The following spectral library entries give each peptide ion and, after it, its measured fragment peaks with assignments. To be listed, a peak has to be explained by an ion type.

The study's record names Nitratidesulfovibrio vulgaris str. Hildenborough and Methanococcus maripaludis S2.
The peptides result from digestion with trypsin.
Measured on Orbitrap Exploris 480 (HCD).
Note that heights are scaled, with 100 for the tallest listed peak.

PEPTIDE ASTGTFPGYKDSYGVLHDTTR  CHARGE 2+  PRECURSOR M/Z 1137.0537
	175.120   9 y1
	242.114   8 b3-H2O
	318.147   7 internal PGY
	377.217   35 y3
	400.185   19 b5-H2O
	418.195   9 b5
	446.244   11 internal PGYK
	492.243   17 y4
	537.269   8 a6
	547.253   25 b6-H2O
	561.267   5 internal PGYKD
	565.263   8 b6
	629.303   25 y5
	742.386   26 y6
	846.407   6 y15-NH3++
	854.923   100 y15++
	882.409   6 b9
	898.479   21 y8
	928.458   29 y16++
	1007.492   11 y18++
	1049.502   5 y19-NH3++
	1061.539   9 y9
	1101.539   5 y20++
	1107.524   6 b11-H2O
	1125.525   15 b11
	1128.055   31 precursor-H2O++
	1128.547   66 precursor-NH3++
	1148.573   39 y10
	1263.601   26 y11
	1391.703   21 y12
	1554.776   6 y13
	1611.783   8 y14
	1612.776   9 y14 isotope
	1708.850   50 y15
	1896.871   5 b18
How sure: high, 99%